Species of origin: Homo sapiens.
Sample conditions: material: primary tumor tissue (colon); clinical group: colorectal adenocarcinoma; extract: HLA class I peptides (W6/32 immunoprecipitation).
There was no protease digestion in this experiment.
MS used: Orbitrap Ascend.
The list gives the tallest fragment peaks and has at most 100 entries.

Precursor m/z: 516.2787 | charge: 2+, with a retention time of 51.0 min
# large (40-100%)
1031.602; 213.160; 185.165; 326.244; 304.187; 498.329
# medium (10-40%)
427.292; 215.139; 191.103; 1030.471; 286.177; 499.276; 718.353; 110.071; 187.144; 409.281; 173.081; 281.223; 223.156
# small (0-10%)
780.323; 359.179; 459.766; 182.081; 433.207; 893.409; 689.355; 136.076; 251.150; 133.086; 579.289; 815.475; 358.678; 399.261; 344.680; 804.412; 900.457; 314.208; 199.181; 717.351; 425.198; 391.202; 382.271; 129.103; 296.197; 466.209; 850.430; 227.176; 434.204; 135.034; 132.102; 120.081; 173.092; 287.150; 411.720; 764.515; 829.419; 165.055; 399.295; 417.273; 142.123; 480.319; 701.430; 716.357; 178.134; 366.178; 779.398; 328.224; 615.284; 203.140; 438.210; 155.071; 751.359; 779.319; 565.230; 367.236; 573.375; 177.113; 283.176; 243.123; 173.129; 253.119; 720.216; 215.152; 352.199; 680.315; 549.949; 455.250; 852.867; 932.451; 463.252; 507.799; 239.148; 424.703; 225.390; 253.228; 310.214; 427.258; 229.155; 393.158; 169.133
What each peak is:
ion	m/z
y1	132.10
y2	203.14
y3	304.19
y4	417.27
y5	573.38
y6	701.43
y7	815.48
b5	615.28
b7	829.42
b8	900.46
y3-H2O	286.18
y4-H2O	399.26
ID: DTNQRLTAL
Conf.: fairly high, 90%
Mods: none
Elemental formula: C42H74N14O16
Calculated mass: 1030.5407 Da
Matched intensity: 10%
Protein match: Pre-mRNA cleavage complex 2 protein Pcf11 (PCF11, O94913)
Location: 737-745
Protein's organism: Homo sapiens
Measured neutral mass: 1030.543 Da
Residues the ladder does not order: D1-T2